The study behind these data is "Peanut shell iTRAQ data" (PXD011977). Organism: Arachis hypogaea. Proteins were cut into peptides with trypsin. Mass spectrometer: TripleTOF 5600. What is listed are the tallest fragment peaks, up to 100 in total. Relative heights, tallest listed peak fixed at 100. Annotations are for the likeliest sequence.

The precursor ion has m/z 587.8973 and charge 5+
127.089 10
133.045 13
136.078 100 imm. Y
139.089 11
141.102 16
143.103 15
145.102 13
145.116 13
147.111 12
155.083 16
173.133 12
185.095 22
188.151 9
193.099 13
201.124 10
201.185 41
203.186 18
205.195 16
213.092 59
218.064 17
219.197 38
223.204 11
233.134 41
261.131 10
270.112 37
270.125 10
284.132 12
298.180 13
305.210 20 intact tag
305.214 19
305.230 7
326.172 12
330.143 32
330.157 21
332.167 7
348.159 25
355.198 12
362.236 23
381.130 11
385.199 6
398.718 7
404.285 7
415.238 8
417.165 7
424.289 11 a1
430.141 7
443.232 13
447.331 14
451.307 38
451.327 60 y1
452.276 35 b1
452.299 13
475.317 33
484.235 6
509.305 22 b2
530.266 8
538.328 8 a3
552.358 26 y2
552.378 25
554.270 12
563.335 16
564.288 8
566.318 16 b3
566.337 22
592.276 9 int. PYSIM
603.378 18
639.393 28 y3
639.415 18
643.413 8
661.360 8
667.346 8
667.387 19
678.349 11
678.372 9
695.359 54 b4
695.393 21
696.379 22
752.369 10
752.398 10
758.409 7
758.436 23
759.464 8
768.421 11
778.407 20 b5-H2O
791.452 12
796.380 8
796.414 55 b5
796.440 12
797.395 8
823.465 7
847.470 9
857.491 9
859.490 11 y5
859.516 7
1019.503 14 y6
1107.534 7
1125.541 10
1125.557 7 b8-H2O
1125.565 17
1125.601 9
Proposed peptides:
  [iTRAQ8plex]-FGGETPYSIMFGPDIC[Carbamidomethyl]GYSTK[iTRAQ8plex] 0.99
Modifications: an iTRAQ 8-plex tag on the N-terminus, carbamidomethylation on C16 and an iTRAQ 8-plex tag on K21; Calculated monoisotopic mass: 2934.4393 Da; Backbone bonds with an ion: 10 of 20; Order taken from the database: P6-I15, G17-Y18